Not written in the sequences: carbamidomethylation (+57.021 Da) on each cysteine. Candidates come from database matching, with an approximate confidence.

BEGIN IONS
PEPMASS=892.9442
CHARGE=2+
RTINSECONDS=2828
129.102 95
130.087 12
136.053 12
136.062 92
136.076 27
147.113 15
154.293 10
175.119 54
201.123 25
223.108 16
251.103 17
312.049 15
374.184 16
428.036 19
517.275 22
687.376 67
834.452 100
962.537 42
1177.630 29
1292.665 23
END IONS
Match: YSLEDSGAKFAVVNER
Conf.: 0.99
Modified residues: none | Monoisotopic mass: 1783.8741 Da | Precursor error: -0.1 ppm | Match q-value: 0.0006 | Neutral mass: 1783.874 Da
Peak identities: 834.452: y7, 687.376: y6, 175.119: y1, 962.537: y8, 1177.630: y11, 136.076: imm. Y, 201.123: SL internal, 1292.665: y12, 517.275: y4, 251.103: b2, 223.108: a2

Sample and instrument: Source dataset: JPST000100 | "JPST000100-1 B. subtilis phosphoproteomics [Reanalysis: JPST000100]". This sample is of Bacillus subtilis origin. Digestion: trypsin. Acquisition instrument: TripleTOF 5600.